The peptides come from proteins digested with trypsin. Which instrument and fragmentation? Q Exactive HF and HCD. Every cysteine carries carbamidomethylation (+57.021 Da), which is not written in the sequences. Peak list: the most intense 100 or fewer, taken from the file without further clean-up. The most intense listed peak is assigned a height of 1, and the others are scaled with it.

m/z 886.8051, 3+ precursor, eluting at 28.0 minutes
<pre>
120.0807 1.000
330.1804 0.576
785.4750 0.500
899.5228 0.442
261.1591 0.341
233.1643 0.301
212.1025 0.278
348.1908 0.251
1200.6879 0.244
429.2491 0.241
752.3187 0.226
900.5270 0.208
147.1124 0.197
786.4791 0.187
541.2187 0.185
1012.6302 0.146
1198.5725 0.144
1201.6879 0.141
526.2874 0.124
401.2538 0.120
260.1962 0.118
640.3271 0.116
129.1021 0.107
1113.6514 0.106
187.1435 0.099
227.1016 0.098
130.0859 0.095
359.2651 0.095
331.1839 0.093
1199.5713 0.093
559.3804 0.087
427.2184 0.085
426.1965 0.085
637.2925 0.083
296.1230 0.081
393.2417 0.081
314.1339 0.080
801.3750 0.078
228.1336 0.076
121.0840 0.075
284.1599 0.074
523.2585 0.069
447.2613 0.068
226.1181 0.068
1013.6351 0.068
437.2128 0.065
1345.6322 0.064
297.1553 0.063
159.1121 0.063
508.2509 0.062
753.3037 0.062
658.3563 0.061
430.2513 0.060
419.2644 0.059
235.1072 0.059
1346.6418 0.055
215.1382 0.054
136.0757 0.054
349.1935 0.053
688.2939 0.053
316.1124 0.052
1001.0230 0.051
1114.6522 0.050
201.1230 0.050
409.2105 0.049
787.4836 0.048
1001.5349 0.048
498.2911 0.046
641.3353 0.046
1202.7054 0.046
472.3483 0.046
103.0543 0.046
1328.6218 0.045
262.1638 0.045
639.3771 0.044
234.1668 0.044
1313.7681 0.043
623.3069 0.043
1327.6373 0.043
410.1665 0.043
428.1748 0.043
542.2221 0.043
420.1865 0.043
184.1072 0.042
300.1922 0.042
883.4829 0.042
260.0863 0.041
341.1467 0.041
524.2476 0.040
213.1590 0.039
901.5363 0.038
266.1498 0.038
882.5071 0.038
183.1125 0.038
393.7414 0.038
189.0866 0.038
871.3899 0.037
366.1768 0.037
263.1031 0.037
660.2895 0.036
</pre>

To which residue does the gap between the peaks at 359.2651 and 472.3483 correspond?
The spacing comes out at 113.0832. That corresponds to leucine or isoleucine (L/I), residue mass 113.0841.

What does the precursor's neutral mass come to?
Result 2657.393 Da; calc: (m/z − 1.00728) × 3.

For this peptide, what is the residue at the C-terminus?
That is lysine (K).

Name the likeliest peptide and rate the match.
* LFSVPNPGAAEDFLSTINPESLVIK, confident, 99%

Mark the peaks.
147.1124: y1
260.1962: y2
359.2651: y3
472.3483: y4
559.3804: y5
785.4750: y7
393.2417: y7++
899.5228: y8
1113.6514: y10
1200.6879: y11
1313.7681: y12
1001.0230: y19++
261.1591: b2
348.1908: b3
447.2613: b4
658.3563: b6
1198.5725: b12
1345.6322: b13
129.1021: y1-H2O
130.0859: y1-NH3
498.2911: y9-NH3++
330.1804: b3-H2O
429.2491: b4-H2O
1327.6373: b13-H2O
1328.6218: b13-NH3
233.1643: a2
419.2644: a4
183.1125: internal LS-H2O
184.1072: internal PN-CO
187.1435: internal TI-CO
189.0866: internal ST
201.1230: internal LS
212.1025: internal PN
213.1590: internal LV
215.1382: internal TI
226.1181: internal PGA
227.1016: internal PE
228.1336: internal IN
235.1072: internal FS
263.1031: internal DF
266.1498: internal SVP-H2O
284.1599: internal SVP
296.1230: internal PES-H2O
297.1553: internal PGAA
300.1922: internal SLV
314.1339: internal PES
316.1124: internal AED
341.1467: internal NPE
366.1768: internal PNPG
426.1965: internal PGAAE
427.2184: internal PESL
428.1748: internal NPES
437.2128: internal PNPGA
508.2509: internal PNPGAA
526.2874: internal PESLV
120.0807: imm F
121.0840: imm F isotope
234.1668: a2 isotope
262.1638: b2 isotope
331.1839: b3-H2O isotope
349.1935: b3 isotope
393.7414: y7++ isotope
430.2513: b4-H2O isotope
786.4791: y7 isotope
787.4836: y7 2nd isotope
900.5270: y8 isotope
901.5363: y8 2nd isotope
1114.6522: y10 isotope
1199.5713: b12 isotope
1201.6879: y11 isotope
1346.6418: b13 isotope

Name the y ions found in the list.
y1, y2, y3, y4, y5, y7, y8, y10, y11, y12 and y19.